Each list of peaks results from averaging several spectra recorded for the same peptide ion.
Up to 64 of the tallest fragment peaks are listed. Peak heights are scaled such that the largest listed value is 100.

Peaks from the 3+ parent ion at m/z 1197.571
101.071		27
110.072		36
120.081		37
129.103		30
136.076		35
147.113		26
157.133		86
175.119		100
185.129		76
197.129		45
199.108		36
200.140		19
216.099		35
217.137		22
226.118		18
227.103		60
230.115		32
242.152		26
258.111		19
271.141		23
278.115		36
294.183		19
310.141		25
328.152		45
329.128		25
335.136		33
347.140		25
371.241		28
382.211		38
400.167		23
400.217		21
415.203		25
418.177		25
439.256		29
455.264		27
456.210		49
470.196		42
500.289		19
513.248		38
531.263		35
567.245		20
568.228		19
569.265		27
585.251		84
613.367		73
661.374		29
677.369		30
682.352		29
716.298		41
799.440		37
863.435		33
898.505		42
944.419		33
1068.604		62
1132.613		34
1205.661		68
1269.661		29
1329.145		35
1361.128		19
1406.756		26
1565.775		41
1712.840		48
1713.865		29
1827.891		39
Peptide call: AIAGSMIGGIPETQEMLDFC(cam)AEHGIVADIEM(ox)IR
Est. probability: 90%
Lower-ranked matches: -
Backbone bonds with an ion: 8 of 32
Source protein: Aldehyde reductase YahK (yahK, P75691)
Position in protein: 288-320
Order not fixed by the main ion series: A1-I2, A3-S5, I7-E22, G24-V26, A27-D28, I29-I32
What each peak is: immonium Q 101.071, immonium H 110.072, immonium F 120.081, a2 157.133, y1 175.119, b2 185.129, int. AGS 216.099, int. IAG 242.152, int. PET-H2O 310.141, int. PET 328.152, int. AGSM 347.140, y3-CH4SO 371.241, b5-H2O 382.211, b5 400.217, int. PETQ 456.210, y4-CH4SO 500.289, b6-H2O 513.248, b6 531.263, int. PETQE 585.251, y5-CH4SO 613.367, y5 677.369, int. PETQEM 716.298, y7-CH4SO 799.440, y7 863.435, y8-CH4SO 898.505, y10-CH4SO 1068.604, y10 1132.613, y11-CH4SO 1205.661, y11 1269.661, y14-CH4SO 1565.775, y15-CH4SO 1712.840, y15-CH4SO isotope 1713.865, y16-CH4SO 1827.891

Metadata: Organism: Escherichia coli. Tandem mass spectra were obtained by HCD.